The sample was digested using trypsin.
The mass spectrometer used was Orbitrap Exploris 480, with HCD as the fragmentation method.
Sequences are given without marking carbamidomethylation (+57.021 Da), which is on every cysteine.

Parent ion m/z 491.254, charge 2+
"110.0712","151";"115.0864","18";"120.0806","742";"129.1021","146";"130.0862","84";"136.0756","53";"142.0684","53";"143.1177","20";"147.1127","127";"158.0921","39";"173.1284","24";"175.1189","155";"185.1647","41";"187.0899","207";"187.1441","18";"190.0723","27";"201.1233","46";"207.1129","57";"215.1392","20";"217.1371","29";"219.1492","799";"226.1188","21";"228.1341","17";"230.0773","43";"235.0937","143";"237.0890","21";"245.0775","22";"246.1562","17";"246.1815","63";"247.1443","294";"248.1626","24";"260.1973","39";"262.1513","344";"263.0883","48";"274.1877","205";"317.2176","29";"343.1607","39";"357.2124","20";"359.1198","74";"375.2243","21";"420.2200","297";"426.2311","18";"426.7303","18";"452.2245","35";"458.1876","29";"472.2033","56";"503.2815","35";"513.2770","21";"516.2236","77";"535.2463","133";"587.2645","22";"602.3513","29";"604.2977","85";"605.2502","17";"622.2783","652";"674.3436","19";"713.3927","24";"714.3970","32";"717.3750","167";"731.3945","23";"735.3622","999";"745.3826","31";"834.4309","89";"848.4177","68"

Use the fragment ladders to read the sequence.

The precursor at m/z 491.254 with charge 2+ has a neutral mass of 980.493 Da.

y ladder, read from the C-terminal end, beginning with water plus a proton (19.018):
y1 175.1189: +156.1011 = R
y2 246.1562: +71.0373 = A
y4 420.2200: +174.0638 = a mass that would fit S + S
y5 535.2463: +115.0263 = D
y6 622.2783: +87.0320 = S
y7 735.3622: +113.0839 = L/I
y8 834.4309: +99.0687 = V
Beyond the last y ion, up to the whole peptide (MH+): 147.07 = F

Reading, N- to C-terminus: FVLSD<174.0638>AR (unresolved stretches are given as masses). Mass does not tell L from I, so L stands for either.

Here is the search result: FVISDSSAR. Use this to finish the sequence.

174.0638 = SS (calculated 174.064)
The peptide's calculated mass is 980.493 Da.

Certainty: high
Marked peaks:
175.12	y1
246.16	y2
420.22	y4
535.25	y5
622.28	y6
735.36	y7
834.43	y8
247.14	b2
158.09	y1-17
605.25	y6-17
219.15	a2
173.13	int IS-28
201.12	int IS
120.08	imm F